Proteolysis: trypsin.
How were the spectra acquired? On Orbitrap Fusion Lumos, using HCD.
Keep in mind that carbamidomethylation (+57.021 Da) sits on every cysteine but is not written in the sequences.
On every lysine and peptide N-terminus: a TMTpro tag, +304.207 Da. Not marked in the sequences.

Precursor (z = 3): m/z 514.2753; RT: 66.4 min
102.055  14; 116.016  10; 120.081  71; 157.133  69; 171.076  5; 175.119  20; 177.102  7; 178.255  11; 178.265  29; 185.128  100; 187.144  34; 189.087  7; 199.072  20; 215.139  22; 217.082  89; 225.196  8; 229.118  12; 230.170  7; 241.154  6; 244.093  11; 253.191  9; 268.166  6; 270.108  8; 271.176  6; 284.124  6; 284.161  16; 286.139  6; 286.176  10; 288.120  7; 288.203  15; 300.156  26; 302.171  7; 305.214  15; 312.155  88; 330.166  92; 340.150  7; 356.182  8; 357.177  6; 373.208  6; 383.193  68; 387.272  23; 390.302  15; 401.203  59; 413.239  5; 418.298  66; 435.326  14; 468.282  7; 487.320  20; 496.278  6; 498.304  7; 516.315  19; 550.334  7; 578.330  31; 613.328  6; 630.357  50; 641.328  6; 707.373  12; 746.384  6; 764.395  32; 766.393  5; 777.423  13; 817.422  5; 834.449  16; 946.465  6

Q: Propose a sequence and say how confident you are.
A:
1) LCEGFNEVLR - 0.99

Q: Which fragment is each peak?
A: 120.081 -> imm. F | 418.298 -> b1 | 630.357 -> y5 | 764.395 -> b4 | 578.330 -> b2 | 387.272 -> y3 | 175.119 -> y1 | 516.315 -> y4 | 834.449 -> y7 | 305.214 -> tag ion | 288.203 -> y2 | 390.302 -> a1 | 102.055 -> imm. E | 777.423 -> y6 | 707.373 -> b3 | 550.334 -> a2 | 498.304 -> y4-H2O | 613.328 -> y5-NH3 | 271.176 -> y2-NH3 | 746.384 -> b4-H2O | 946.465 -> y8-NH3 | 817.422 -> y7-NH3